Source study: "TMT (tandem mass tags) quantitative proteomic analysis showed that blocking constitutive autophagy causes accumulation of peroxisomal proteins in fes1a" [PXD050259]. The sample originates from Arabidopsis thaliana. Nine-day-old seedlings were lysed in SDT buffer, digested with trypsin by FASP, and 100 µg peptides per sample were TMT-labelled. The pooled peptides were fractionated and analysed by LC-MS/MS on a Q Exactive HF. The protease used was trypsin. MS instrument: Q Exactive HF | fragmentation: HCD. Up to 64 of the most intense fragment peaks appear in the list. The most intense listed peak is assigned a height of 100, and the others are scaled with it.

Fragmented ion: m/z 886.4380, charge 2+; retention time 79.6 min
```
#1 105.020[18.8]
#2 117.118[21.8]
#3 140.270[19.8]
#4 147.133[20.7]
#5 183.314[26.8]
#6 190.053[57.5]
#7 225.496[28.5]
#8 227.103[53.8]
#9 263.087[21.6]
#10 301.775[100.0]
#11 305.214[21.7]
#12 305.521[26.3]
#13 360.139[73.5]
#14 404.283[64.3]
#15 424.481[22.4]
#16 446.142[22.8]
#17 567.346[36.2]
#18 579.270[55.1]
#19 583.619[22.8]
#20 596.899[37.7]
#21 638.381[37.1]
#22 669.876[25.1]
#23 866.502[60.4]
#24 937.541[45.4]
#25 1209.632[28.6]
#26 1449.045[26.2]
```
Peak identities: 360.139 y3 | 404.283 b1 | 866.502 b5 | 937.541 b6 | 638.381 b3 | 567.346 b2 | 305.214 tag ion | 263.087 y2
First choice: (+304.21)-VYALDAVFDNPED (99%)
Formula: C74[13C]7H119N15[15N]2O27 | Mass error: -1.3 ppm | Explained intensity: 37% | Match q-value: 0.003 | Neutral mass: 1770.861 Da